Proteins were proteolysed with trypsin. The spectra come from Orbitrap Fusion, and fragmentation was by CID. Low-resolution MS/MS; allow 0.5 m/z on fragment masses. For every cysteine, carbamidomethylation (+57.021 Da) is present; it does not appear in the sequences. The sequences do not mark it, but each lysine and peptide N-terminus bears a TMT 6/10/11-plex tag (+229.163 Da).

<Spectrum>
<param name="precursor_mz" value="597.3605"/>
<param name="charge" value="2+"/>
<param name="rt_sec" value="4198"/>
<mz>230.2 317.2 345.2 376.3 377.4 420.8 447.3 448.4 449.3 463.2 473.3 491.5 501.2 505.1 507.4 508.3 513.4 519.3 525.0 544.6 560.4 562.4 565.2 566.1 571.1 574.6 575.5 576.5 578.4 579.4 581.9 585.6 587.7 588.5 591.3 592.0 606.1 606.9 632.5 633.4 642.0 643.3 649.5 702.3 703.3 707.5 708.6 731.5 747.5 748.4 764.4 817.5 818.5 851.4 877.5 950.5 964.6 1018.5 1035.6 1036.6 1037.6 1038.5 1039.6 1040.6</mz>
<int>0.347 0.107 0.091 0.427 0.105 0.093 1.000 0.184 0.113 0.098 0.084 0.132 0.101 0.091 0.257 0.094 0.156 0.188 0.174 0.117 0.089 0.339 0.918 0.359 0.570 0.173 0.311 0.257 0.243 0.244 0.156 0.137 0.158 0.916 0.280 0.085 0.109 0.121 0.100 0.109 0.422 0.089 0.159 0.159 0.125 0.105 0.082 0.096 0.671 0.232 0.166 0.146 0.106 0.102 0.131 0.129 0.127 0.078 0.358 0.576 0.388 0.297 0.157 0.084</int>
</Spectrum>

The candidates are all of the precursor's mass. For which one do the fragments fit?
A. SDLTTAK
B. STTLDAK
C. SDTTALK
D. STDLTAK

B

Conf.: 0.95
Peak labels: 317.2 is b1+, 376.3 is y1+, 377.4 is y1+ 13C, 447.3 is y2+, 448.4 is y2+ 13C, 501.2 is b3-H2O+, 519.3 is b3+, 562.4 is y3+, 588.5 is precursor-H2O++, 632.5 is b4+, 747.5 is b5+, 748.4 is b5+ 13C, 877.5 is y6+